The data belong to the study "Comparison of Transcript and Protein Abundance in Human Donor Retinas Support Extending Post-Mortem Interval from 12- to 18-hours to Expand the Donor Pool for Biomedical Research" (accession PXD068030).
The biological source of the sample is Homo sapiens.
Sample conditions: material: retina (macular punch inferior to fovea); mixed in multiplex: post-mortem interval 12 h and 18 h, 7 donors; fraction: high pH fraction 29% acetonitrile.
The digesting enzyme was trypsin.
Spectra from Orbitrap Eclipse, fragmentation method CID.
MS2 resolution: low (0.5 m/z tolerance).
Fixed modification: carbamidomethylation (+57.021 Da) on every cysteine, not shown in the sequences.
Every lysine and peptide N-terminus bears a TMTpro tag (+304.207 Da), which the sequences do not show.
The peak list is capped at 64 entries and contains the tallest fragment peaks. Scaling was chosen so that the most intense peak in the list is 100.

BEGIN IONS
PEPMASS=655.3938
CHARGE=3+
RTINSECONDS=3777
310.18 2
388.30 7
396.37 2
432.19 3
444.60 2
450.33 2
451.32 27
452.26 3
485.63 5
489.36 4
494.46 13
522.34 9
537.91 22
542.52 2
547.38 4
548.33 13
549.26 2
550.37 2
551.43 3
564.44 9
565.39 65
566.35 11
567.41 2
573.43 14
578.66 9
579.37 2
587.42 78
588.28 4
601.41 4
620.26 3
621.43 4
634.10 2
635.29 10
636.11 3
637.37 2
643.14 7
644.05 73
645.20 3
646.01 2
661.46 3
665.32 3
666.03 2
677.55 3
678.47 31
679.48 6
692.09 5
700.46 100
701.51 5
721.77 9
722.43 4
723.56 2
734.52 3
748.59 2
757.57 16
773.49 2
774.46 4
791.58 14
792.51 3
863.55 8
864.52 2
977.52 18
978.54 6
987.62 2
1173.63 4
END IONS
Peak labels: 451.32: y1 | 565.39: y2 | 678.47: y3 | 791.58: y4 | 396.37: y4^2 | 987.62: y6 | 494.46: y6^2 | 551.43: y7^2 | 550.37: b3 | 621.43: b4 | 734.52: b5 | 863.55: b6 | 977.52: b7 | 489.36: b7^2 | 537.91: b8^2 | 1173.63: b9 | 587.42: b9^2 | 644.05: b10^2 | 700.46: b11^2 | 757.57: b12^2 | 547.38: y2-H2O | 548.33: y2-NH3 | 661.46: y3-NH3 | 522.34: a3 | 452.26: y1 iso1 | 549.26: y2-NH3 iso1 | 566.35: y2 iso1 | 679.48: y3 iso1 | 792.51: y4 iso1 | 864.52: b6 iso1 | 978.54: b7 iso1
Top hit: SGTALENPVLLNK, probability 99%
Modified residues: only the fixed ones; Chemical formula: C75[13C]14H152N18[15N]4O26; Matched intensity: 80%; From protein: Ubiquitin-like modifier-activating enzyme ATG7 (ATG7, O95352); Species: Homo sapiens; Neutral mass: 1963.160 Da